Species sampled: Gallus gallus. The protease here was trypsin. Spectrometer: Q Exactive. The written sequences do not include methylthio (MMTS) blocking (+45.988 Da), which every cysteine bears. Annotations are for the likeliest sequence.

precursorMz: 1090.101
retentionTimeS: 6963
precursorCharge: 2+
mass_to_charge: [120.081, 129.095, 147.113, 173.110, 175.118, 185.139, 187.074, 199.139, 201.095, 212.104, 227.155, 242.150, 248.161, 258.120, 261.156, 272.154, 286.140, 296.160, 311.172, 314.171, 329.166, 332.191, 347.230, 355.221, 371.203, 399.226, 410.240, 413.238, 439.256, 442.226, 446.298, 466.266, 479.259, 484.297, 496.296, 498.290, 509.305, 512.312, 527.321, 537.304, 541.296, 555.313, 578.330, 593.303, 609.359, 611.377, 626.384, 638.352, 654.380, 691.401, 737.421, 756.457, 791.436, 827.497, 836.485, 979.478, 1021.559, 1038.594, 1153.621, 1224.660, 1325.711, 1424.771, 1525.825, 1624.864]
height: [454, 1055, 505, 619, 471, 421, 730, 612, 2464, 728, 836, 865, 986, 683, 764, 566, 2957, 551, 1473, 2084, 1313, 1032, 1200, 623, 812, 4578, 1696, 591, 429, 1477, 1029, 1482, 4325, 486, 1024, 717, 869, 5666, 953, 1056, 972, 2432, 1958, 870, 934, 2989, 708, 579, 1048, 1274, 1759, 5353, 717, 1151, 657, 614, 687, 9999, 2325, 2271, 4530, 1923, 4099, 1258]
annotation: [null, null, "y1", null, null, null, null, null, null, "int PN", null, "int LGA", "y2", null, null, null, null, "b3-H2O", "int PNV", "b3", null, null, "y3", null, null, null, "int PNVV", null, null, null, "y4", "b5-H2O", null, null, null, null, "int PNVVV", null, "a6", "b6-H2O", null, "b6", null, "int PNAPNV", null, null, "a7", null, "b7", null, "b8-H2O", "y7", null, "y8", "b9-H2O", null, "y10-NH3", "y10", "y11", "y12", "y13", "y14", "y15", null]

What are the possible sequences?
  EALLGAVTVTADPNAPNVVVTK - 99%

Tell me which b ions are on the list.
b3, b6 and b7.

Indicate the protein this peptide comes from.
Rho GDP-dissociation inhibitor 1 (ARHGDIA, F1P3P3), residues 53 to 74; it is shared, with other genes numbering 1.